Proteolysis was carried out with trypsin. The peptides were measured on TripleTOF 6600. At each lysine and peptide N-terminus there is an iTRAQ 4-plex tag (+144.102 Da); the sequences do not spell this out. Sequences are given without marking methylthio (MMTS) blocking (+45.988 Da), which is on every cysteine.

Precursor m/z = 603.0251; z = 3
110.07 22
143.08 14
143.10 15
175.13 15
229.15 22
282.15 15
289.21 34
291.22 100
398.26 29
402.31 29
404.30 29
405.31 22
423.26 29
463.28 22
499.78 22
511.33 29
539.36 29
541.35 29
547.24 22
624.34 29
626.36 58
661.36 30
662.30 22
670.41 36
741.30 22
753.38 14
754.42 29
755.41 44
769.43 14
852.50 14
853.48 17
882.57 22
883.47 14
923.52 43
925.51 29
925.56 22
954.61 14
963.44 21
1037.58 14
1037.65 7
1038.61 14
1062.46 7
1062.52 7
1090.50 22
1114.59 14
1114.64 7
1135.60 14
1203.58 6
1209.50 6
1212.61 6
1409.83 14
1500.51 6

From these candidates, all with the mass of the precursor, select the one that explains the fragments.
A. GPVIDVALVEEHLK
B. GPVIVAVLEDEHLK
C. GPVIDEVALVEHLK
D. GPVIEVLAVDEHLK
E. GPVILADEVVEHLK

Pick C, GPVIDEVALVEHLK. Matched b and y ion counts: 8 for A, 7 for B, 12 for C, 7 for D and 8 for E.

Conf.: almost certain, 99%
Fragment ions:
ion	m/z
imm H	110.07
y1	291.22
b3	398.26
y2	404.30
b4	511.33
y3	541.35
b5	626.36
y4	670.41
b6	755.41
y6	882.57
b8	925.51
b9	1038.61
y11	1409.83